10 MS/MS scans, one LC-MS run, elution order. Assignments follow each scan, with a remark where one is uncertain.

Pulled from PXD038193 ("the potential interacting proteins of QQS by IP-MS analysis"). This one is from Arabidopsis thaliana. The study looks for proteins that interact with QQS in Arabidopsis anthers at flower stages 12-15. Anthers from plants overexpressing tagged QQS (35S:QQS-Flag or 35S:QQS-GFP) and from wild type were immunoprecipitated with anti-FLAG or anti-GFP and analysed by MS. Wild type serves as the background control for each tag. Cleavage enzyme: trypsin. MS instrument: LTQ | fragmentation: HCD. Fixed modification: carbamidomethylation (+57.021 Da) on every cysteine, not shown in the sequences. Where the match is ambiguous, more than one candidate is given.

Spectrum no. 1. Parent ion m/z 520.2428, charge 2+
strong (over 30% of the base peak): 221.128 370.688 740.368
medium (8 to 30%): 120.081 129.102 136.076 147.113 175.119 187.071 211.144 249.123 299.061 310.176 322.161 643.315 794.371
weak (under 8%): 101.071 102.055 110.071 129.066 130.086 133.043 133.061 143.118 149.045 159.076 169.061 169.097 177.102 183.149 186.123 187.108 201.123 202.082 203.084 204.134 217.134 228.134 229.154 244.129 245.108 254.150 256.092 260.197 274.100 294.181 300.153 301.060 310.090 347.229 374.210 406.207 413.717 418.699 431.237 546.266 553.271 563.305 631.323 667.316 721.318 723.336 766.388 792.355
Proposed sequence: ASDVNFSSGR 0.90
Cleavages seen: 7 of 9
Ions assigned: 120.081 (immonium F), 175.119 (y1), 721.318 (b7), 667.316 (y6), 766.388 (y7), 159.076 (b2), 256.092 (b3-H2O), 274.100 (b3), 553.271 (y5), 406.207 (y4)

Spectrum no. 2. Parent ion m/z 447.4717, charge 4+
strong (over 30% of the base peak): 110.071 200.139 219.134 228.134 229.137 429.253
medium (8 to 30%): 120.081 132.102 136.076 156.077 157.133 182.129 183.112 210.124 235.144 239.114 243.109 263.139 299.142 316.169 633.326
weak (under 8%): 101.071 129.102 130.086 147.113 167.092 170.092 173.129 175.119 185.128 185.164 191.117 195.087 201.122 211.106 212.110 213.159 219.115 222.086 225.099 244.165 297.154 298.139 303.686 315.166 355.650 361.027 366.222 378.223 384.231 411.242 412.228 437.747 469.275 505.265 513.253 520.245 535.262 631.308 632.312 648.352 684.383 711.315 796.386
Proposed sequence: THAISHDAGYHQLISH 0.25
Ions assigned: 110.071 (immonium H), 156.077 (y1), 136.076 (immonium Y), 243.109 (y2), 235.144 (y4 2+), 239.114 (b2), 101.071 (immonium Q), 225.099 (y2-H2O), 315.166 (b6-H2O 2+), 469.275 (y4), 513.253 (y9 2+)

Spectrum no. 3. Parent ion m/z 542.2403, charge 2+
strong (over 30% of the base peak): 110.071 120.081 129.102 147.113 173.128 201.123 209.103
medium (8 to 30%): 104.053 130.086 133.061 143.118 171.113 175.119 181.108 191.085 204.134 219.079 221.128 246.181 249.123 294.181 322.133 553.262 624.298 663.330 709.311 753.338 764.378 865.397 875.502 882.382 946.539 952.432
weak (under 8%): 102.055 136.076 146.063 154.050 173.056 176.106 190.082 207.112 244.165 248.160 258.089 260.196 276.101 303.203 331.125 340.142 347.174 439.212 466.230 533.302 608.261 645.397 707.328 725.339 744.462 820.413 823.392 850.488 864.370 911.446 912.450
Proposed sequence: MSGVTCCLR 0.90
Cleavages seen: 6 of 8
Ions assigned: 709.311 (y5), 104.053 (immonium M), 865.397 (y7), 952.432 (y8), 191.085 (a2), 175.119 (y1), 219.079 (b2), 608.261 (y4), 276.101 (b3), 258.089 (b3-H2O)

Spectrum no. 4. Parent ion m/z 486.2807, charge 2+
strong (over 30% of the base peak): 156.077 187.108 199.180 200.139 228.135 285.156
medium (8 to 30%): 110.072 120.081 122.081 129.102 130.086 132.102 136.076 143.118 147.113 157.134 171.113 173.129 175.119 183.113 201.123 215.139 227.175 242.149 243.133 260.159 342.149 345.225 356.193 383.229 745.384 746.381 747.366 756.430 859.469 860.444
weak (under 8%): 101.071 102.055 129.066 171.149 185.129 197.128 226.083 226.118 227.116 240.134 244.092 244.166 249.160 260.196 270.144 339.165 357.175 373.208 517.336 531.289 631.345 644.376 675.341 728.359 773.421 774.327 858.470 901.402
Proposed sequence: IINNEIQK 0.75
Ions assigned: 199.180 (a2), 129.102 (y1-H2O), 227.175 (b2), 745.384 (y6), 147.113 (y1), 130.086 (y1-NH3), 858.470 (y7), 101.071 (immonium Q), 102.055 (immonium E), 631.345 (y5), 728.359 (y6-NH3)

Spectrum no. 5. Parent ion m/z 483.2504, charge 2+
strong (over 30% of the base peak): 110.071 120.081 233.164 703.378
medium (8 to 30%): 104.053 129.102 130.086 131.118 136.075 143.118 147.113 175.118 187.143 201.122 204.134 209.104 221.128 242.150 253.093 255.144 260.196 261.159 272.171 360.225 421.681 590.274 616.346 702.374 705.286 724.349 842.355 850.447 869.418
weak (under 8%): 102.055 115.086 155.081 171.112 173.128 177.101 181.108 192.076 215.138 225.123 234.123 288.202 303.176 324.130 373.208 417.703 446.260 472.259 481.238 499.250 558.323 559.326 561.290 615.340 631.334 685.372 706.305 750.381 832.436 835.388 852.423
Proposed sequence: LQYDGELK 0.90
Cleavages seen: 5 of 7
Ions assigned: 129.102 (y1-H2O), 724.349 (y6), 136.075 (immonium Y), 147.113 (y1), 130.086 (y1-NH3), 242.150 (b2), 260.196 (y2), 446.260 (y4), 561.290 (y5), 835.388 (y7-NH3), 225.123 (b2-NH3), 706.305 (b6), 102.055 (immonium E), 417.703 (y7-H2O 2+)

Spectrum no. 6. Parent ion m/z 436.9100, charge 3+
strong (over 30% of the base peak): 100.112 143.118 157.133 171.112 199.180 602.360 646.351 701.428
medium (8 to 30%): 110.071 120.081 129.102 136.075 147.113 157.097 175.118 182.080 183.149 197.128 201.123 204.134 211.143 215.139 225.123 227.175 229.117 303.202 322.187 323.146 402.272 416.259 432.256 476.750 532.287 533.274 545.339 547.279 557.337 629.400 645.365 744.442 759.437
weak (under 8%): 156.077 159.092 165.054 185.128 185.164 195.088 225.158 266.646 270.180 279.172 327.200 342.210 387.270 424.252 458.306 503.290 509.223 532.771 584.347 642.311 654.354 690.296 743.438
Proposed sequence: LIQQAIHSGWR 0.20 or GLGVTRYEWVK isolated at M+1 0.05
More than one sequence is compatible with the scan.
Ions assigned under the best match: 199.180 (a2), 175.118 (y1), 227.175 (b2), 110.071 (immonium H), 533.274 (y9-NH3 2+), 159.092 (immonium W), 532.771 (y9-H2O 2+), 642.311 (y5)

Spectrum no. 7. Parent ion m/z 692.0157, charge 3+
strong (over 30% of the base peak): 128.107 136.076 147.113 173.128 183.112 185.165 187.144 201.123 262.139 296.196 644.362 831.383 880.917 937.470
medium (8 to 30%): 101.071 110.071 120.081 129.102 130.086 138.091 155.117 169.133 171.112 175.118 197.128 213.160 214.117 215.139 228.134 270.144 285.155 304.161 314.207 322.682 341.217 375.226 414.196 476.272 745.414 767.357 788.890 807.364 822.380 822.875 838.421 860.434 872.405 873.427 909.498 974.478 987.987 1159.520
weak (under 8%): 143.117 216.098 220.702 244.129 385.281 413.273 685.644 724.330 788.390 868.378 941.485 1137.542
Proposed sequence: unknown

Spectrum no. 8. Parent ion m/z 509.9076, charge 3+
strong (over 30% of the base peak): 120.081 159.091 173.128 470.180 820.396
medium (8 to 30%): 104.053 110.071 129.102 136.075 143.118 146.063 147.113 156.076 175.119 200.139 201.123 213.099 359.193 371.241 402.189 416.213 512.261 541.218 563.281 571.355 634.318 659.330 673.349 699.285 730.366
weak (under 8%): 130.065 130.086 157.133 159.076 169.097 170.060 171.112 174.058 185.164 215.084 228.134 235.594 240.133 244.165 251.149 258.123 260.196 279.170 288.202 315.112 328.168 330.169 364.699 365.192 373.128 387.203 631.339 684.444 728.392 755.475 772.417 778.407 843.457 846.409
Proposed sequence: HLNFFAVSAAPCGH 0.99
Cleavages seen: 11 of 13
Ions assigned: 120.081 (immonium F), 470.180 (y4), 730.366 (b6), 110.071 (immonium H), 512.261 (b4), 213.099 (y2), 156.076 (y1), 659.330 (b5), 541.218 (y5), 699.285 (y7), 251.149 (b2), 373.128 (y3), 235.594 (y4 2+), 365.192 (b3), 315.112 (int PCG), 330.169 (b5 2+), 240.133 (int AAP)

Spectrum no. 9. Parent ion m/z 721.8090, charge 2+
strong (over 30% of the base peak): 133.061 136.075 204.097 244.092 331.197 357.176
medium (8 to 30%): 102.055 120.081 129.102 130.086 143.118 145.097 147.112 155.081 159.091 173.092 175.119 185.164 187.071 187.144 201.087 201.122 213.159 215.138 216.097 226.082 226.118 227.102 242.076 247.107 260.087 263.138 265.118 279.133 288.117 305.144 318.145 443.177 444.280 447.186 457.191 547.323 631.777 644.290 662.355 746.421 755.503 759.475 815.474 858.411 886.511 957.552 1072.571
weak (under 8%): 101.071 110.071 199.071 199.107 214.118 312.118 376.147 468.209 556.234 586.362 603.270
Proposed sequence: NELSEAMAEYTAN 0.99
Cleavages seen: 7 of 12
Ions assigned: 133.061 (y1), 136.075 (immonium Y), 244.092 (b2), 204.097 (y2), 357.176 (b3), 187.071 (y2-NH3), 216.097 (a2), 102.055 (immonium E), 305.144 (y3), 226.082 (b2-H2O), 644.290 (b6), 288.117 (y3-NH3), 468.209 (y4)

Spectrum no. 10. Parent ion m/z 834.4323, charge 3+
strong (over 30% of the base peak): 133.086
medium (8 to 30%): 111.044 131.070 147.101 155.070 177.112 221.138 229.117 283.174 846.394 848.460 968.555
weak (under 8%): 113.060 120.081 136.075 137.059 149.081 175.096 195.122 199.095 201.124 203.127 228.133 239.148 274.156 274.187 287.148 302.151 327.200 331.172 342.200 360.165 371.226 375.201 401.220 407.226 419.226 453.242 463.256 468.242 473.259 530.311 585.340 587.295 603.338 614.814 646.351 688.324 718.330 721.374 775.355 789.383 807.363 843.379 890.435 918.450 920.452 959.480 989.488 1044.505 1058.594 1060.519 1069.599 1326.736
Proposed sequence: FRQDIETPGLANVAATVMNLHGF 0.90
Cleavages seen: 11 of 22
Ions assigned: 120.081 (immonium F), 360.165 (y3), 1060.519 (y10), 890.435 (b7), 721.374 (b13 2+), 718.330 (y6), 587.295 (y5), 989.488 (y9), 918.450 (y8), 1044.505 (b9), 287.148 (b2-NH3), 789.383 (b6), 614.814 (b11 2+), 473.259 (y4)